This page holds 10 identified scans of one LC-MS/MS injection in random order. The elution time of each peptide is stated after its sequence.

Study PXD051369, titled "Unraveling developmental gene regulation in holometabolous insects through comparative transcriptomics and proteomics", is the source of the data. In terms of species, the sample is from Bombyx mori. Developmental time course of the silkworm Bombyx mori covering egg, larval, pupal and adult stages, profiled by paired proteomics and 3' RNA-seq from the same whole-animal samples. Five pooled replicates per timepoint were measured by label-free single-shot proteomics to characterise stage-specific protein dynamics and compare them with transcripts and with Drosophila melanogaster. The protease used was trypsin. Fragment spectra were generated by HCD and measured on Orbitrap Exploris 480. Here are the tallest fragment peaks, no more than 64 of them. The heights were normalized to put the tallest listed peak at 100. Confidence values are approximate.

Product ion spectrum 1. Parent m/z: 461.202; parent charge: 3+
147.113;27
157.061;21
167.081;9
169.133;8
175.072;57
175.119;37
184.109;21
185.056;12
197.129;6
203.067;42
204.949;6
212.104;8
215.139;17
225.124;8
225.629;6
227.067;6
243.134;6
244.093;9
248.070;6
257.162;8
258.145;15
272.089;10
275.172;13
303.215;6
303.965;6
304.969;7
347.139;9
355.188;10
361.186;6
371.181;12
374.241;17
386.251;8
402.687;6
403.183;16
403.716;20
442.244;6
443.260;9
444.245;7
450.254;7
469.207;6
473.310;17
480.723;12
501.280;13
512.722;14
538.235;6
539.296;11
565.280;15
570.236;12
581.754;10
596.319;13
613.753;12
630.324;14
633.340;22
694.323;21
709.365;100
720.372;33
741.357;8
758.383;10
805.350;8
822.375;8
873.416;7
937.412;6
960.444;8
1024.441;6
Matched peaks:
175.119  y1
215.139  a2
225.124  b2-H2O
225.629  y3²⁺
243.134  b2
303.215  y2
386.251  y3-CH4SO
402.687  y6-H2O²⁺
403.183  y6-NH3²⁺
450.254  y3
469.207  y7²⁺
480.723  y8-CH4SO²⁺
501.280  y4-CH4SO
512.722  y8²⁺
538.235  y9-CH4SO²⁺
565.280  y4
570.236  y9²⁺
581.754  y10-CH4SO²⁺
613.753  y10²⁺
630.324  y5-CH4SO
694.323  y5
758.383  y6-CH4SO
805.350  y6-NH3
822.375  y6
937.412  y7
960.444  y8-CH4SO
1024.441  y8
Ranked matches:
  (+42.01)-LSDSDQEDM(+15.99)KR [probable]
tR = 22.7 min

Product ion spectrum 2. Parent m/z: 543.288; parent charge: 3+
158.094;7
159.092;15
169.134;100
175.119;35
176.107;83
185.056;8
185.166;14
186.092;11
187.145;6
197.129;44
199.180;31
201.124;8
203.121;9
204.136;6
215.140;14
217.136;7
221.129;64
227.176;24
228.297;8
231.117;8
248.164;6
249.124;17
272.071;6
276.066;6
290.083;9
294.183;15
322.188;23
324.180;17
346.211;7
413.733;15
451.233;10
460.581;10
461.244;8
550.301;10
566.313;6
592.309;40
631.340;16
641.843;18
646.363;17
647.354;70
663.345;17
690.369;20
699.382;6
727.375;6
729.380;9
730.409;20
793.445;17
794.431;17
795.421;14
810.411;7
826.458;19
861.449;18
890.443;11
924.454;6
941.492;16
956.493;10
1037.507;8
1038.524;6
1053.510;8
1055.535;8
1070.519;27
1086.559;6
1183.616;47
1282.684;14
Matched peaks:
221.129  a2
231.117  b2-H2O
249.124  b2
294.183  y2
413.733  y6²⁺
460.581  y11³⁺
566.313  int. RVYF
592.309  y9²⁺
641.843  y10²⁺
690.369  y11²⁺
826.458  y6
924.454  y7-NH3
941.492  y7
1053.510  y8-NH3
1070.519  y8
1183.616  y9
1282.684  y10
Ranked matches:
  FTPVLEN(+0.98)NRVYFK [secure]
tR = 82.1 min

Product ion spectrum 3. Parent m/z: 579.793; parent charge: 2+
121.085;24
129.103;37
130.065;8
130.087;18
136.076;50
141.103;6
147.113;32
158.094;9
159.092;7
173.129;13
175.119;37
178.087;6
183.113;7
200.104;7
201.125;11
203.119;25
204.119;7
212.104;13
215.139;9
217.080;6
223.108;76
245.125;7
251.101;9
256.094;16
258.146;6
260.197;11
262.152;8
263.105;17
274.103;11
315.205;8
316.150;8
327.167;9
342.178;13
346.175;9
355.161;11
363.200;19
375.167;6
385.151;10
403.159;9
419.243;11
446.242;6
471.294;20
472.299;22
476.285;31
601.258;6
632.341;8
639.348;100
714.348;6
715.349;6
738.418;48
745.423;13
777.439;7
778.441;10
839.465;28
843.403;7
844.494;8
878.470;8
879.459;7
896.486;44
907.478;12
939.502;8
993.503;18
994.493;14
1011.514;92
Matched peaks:
136.076  Y immonium
158.094  y1-NH3
173.129  int. TV-CO
175.119  y1
183.113  int. TV-H2O
201.125  int. TV
215.139  int. LT
245.125  y2-NH3
256.094  int. N(+0.98)GT-H2O
258.146  int. GTV
262.152  y2
263.105  b2
274.103  int. N(+0.98)GT
346.175  y3-NH3
363.200  y3
403.159  b4-H2O
476.285  y4
639.348  y5
738.418  y6
839.465  y7
878.470  y8-H2O
879.459  y8-NH3
896.486  y8
993.503  y9-H2O
994.493  y9-NH3
1011.514  y9
Ranked matches:
  FN(+0.98)GTVYLTSR [secure]
tR = 70.0 min

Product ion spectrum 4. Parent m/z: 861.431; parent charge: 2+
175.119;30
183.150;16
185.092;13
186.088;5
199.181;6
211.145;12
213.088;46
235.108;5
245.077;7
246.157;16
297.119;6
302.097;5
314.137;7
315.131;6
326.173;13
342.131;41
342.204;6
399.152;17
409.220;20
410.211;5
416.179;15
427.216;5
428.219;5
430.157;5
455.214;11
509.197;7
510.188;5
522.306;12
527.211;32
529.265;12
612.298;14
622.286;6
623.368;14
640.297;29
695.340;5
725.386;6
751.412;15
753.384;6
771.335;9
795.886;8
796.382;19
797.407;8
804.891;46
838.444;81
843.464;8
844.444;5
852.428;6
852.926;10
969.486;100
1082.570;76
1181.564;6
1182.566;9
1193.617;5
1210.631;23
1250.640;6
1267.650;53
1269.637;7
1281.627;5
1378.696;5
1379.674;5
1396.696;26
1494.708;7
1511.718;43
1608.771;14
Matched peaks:
175.119  y1
183.150  a2
185.092  int. PD-CO
186.088  int. GQ
211.145  b2
213.088  int. PD
235.108  int. YA
245.077  int. DE
246.157  y2
297.119  int. EGQ-H2O
302.097  int. DEG
315.131  int. EGQ
326.173  b3
342.131  int. PDE
399.152  int. PDEG
409.220  y3
430.157  int. DEGQ
455.214  b4
522.306  y4
527.211  int. PDEGQ
612.298  a6
622.286  b6-H2O
640.297  b6
725.386  a7
751.412  y6
753.384  b7
795.886  y14-H2O²⁺
796.382  y14-NH3²⁺
804.891  y14²⁺
838.444  y7
852.428  parent-H2O²⁺
852.926  parent-NH3²⁺
969.486  y8
1082.570  y9
1210.631  y10
1267.650  y11
1379.674  y12-NH3
1396.696  y12
1511.718  y13
1608.771  y14
Ranked matches:
  IPDEGQLMSQTLYAR [secure]
tR = 86.5 min

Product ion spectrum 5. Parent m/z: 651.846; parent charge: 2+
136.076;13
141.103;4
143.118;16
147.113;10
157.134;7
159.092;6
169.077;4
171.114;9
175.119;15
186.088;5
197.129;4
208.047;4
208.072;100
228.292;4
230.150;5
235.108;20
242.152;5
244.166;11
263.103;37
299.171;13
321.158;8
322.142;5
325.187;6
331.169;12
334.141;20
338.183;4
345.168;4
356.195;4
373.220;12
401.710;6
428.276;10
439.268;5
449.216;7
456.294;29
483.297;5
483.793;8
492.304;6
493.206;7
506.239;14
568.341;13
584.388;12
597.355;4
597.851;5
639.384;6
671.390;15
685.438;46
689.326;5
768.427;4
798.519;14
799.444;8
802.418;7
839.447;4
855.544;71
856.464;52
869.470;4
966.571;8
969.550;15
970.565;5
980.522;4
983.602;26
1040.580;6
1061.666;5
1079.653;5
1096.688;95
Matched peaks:
175.119  y1
235.108  a2
242.152  int. AIG
263.103  b2
299.171  int. IGQ
334.141  b3
356.195  y3-NH3
373.220  y3
671.390  y6
689.326  b7
799.444  y7
802.418  b8
839.447  y8-NH3
856.464  y8
969.550  y9
1040.580  y10
Ranked matches:
  N(+0.98)FAIGQGIQPTR [secure]
tR = 79.6 min

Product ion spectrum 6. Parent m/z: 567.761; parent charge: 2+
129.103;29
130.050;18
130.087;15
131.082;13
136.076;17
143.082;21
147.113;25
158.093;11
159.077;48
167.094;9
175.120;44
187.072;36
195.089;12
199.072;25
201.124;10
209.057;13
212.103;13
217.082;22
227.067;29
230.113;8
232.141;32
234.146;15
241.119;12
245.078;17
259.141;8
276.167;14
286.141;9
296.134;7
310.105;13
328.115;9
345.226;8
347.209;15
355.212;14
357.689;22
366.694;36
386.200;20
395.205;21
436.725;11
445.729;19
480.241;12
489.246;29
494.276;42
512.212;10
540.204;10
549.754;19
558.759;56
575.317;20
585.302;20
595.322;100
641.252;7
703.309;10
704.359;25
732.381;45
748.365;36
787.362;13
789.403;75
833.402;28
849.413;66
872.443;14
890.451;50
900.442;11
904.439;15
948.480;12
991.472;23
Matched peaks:
130.050  a1
131.082  int. TG-CO
158.093  y1-NH3
159.077  int. TG
167.094  int. GH-CO
175.120  y1
195.089  int. GH
217.082  a2
227.067  b2-H2O
245.078  b2
259.141  y2-NH3
276.167  y2
296.134  int. TGH
328.115  b3-H2O
347.209  y3
357.689  y6-H2O²⁺
366.694  y6²⁺
386.200  y7-H2O²⁺
395.205  y7²⁺
436.725  y8-H2O²⁺
445.729  y8²⁺
480.241  y9-H2O²⁺
489.246  y9²⁺
494.276  y4
512.212  a5
540.204  b5
558.759  parent-H2O²⁺
595.322  y5
641.252  b6
732.381  y6
789.403  y7
872.443  y8-H2O
890.451  y8
Ranked matches:
  (+42.01)-DSTGHTFATR [probable]
tR = 32.7 min

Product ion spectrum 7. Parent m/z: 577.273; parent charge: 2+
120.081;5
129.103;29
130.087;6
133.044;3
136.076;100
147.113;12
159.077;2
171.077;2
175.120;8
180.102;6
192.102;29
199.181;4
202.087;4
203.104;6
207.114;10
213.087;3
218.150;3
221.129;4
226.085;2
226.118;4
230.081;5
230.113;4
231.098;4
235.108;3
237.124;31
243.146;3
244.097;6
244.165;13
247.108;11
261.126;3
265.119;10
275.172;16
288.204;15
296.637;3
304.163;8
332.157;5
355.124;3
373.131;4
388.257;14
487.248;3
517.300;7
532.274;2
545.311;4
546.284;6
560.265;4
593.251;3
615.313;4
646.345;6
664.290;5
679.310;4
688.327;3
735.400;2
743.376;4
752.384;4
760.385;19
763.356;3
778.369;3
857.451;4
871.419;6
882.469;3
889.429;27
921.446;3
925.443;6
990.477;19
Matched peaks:
129.103  y1-H2O
130.087  y1-NH3
136.076  Y immonium
147.113  y1
203.104  int. TE-CO
213.087  int. TE-H2O
218.150  y2
231.098  int. TE
237.124  a2
247.108  b2-H2O
265.119  b2
275.172  y3
388.257  y4
517.300  y5
646.345  y6
760.385  y7
871.419  y8-H2O
889.429  y8
990.477  y9
Ranked matches:
  YTENEELGAK [secure]
tR = 34.0 min

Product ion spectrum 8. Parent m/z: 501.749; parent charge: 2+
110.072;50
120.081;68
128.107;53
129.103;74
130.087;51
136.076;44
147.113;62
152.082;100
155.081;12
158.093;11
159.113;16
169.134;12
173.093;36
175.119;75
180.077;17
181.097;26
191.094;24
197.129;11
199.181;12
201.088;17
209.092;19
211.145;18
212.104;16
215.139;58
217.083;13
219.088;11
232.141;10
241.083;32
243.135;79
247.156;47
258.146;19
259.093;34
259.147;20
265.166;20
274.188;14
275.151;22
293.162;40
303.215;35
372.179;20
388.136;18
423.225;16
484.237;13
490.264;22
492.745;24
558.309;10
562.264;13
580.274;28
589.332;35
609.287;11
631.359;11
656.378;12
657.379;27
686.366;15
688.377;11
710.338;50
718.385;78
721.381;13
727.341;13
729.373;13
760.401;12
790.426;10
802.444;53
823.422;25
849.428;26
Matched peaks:
110.072  H immonium
120.081  F immonium
129.103  y1-H2O
130.087  y1-NH3
147.113  y1
152.082  a1
180.077  b1
258.146  y2-H2O
265.166  a2
275.151  b2-H2O
293.162  b2
423.225  y3
492.745  parent-H2O²⁺
562.264  b5-H2O
580.274  b5
609.287  y5
710.338  y6
727.341  b6
823.422  y7
Ranked matches:
  (+42.01)-HLTGEFEK [probable]
tR = 47.4 min

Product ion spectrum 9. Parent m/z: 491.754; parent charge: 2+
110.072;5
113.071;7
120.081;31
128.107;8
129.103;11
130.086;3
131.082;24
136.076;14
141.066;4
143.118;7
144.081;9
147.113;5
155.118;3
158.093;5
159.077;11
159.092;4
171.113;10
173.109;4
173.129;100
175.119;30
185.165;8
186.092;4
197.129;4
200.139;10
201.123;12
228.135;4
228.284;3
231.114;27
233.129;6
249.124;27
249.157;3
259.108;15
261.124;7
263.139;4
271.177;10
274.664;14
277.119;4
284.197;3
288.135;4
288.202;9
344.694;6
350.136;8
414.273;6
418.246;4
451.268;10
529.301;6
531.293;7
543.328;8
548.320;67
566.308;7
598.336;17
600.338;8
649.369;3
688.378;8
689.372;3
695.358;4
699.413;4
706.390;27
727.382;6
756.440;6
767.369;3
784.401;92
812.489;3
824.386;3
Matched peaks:
120.081  F immonium
136.076  Y immonium
158.093  y1-NH3
175.119  y1
249.124  a2
259.108  b2-H2O
271.177  y2-NH3
274.664  y4²⁺
277.119  b2
288.202  y2
344.694  y6-H2O²⁺
451.268  y3
531.293  y4-NH3
548.320  y4
649.369  y5
688.378  y6-H2O
706.390  y6
Ranked matches:
  EFGTPYLR [secure]
tR = 68.1 min

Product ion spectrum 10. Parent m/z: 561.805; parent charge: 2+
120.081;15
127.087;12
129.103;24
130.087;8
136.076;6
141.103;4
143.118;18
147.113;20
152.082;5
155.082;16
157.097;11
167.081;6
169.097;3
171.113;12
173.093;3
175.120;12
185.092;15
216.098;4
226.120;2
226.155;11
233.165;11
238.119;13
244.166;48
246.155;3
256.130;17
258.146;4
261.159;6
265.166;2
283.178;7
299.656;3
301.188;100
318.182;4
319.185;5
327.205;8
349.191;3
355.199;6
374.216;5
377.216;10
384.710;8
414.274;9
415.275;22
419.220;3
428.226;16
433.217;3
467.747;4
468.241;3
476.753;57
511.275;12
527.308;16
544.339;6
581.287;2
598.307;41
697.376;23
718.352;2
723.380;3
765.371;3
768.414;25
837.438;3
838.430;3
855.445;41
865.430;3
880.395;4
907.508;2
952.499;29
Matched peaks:
141.103  int. AP-CO
143.118  a2
157.097  int. PS-CO
167.081  int. PS-H2O
169.097  int. AP
171.113  b2
175.120  y1
185.092  int. PS
238.119  int. APS-H2O
246.155  y2
256.130  int. APS
258.146  int. SAV
299.656  y5²⁺
327.205  a4
349.191  y6²⁺
355.199  b4
374.216  y3
384.710  y7²⁺
419.220  y8-H2O²⁺
428.226  y8²⁺
467.747  y9-H2O²⁺
468.241  y9-NH3²⁺
476.753  y9²⁺
511.275  y4
598.307  y5
697.376  y6
768.414  y7
837.438  y8-H2O
855.445  y8
952.499  y9
Ranked matches:
  VAPSAVSHQAR [secure]
tR = 54.0 min